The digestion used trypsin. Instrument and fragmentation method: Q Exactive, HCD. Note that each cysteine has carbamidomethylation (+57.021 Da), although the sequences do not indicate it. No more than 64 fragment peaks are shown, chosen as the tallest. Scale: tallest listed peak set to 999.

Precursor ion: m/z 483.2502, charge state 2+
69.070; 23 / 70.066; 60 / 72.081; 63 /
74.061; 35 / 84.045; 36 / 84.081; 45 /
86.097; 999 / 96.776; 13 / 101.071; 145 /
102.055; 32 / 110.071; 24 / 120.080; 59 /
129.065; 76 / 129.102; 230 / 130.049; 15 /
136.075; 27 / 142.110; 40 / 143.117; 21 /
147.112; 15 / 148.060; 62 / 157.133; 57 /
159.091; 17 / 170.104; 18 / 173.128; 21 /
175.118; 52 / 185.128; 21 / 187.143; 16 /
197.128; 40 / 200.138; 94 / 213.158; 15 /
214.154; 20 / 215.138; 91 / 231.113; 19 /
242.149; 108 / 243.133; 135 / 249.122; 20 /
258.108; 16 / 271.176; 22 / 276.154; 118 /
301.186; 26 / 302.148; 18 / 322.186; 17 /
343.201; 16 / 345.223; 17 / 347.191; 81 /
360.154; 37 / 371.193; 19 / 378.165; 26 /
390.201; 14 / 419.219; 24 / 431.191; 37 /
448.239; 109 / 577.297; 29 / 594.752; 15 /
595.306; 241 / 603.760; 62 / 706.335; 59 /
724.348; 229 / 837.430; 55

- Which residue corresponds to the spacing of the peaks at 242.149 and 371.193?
  A difference of 129.044 is observed; it matches glutamate (E), residue mass 129.043.

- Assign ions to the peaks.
  148.06: y1, 276.15: y2, 347.19: y3, 448.24: y4, 595.31: y5, 724.35: y6, 837.43: y7, 419.22: y7++, 129.07: b2, 242.15: b3, 371.19: b4, 130.05: y1-H2O, 577.30: y5-H2O, 706.34: y6-H2O, 101.07: a2, 214.15: a3, 157.13: internal AI-CO, 185.13: internal AI, 200.14: internal AK, 215.14: internal IE-CO, 231.11: internal FT-H2O, 243.13: internal IE, 249.12: internal FT, 301.19: internal TAK, 360.15: internal EFT-H2O, 378.17: internal EFT, 390.20: internal IEF, 74.06: imm. T, 84.05: imm. E-H2O, 84.08: imm. K-NH3, 86.10: imm. L/I, 102.06: imm. E, 120.08: imm. F

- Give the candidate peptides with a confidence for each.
  GAIEFTAKE
Match confidence: very high, 99%

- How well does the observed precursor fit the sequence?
  Taking 483.2506 as the calculated m/z, the error equals -0.7 ppm.

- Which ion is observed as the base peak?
  mz=86.097; ion=imm. L/I; description=the immonium ion of leucine or isoleucine

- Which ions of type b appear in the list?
  b2, b3 and b4.